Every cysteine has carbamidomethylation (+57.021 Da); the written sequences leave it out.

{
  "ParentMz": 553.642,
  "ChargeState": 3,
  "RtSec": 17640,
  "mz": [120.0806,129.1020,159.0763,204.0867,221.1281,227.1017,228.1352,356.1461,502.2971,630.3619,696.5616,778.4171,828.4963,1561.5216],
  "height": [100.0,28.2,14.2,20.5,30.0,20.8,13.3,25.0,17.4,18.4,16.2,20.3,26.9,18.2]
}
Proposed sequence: ASPISDFIVVQLNQK
Estimated probability: 90%
Close rivals: none in contention
Modified residues: none | Molecular formula: C75H123N19O23 | Calculated mass: 1657.9039 Da | Intensity explained: 59% | Bonds covered: 4 of 14 | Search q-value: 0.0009 | Precursor neutral mass: 1657.904 Da
What each peak is: 120.08 -> imm F, 129.10 -> y1-H2O, 159.08 -> b2, 228.14 -> a3, 502.30 -> y4, 630.36 -> y5, 828.50 -> y7

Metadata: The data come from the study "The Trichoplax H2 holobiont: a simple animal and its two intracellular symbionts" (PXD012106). The sample material stems from Trichoplax sp. H2. The protein sample was treated with trypsin for digestion. Setup: Q Exactive, HCD.